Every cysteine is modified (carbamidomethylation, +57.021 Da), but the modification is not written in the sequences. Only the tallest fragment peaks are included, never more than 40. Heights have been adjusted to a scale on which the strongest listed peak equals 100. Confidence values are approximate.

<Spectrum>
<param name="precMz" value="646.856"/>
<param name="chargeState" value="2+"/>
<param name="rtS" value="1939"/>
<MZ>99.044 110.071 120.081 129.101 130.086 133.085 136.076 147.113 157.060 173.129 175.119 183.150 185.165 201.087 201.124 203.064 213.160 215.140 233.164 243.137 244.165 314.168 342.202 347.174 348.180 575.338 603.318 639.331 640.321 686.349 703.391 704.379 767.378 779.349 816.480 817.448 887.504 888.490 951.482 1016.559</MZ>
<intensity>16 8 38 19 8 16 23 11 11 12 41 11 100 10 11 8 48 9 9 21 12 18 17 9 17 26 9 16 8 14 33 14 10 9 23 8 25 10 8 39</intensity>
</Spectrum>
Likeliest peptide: VIEALQGM[+15.9949]FIR
Confidence: 0.99
Modifications: oxidation on M8
Monoisotopic mass: 1291.6958 Da
Matched intensity: 46%
Bond coverage: 5 of 10
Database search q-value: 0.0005
Source protein: HECT-type E3 ubiquitin transferase (Herc1, E9PZP8)
Protein positions: 607-617
Protein's organism: Mus musculus
Precursor neutral mass: 1291.697 Da
Stretches of unproven order: V1-I2, A4-L5, G7-I10
Ions assigned:
ion	m/z
a2	185.165
b2	213.160
y1	175.119
immonium F	120.081
y6-64	703.391
y8-64	887.504
int. IEA	314.168
b3	342.202
y5	639.331
y6	767.378

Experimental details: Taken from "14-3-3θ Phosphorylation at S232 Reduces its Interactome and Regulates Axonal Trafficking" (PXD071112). Sample: Mus musculus. Sample details: material: cerebral cortex; genotype: 14-3-3θ S232D knock-in; sex: male; time: 3 months of age; extract: anti-14-3-3θ immunoprecipitation. Digestion protease: trypsin. The fragmentation method was HCD, and the measurements were made on LTQ Orbitrap Velos.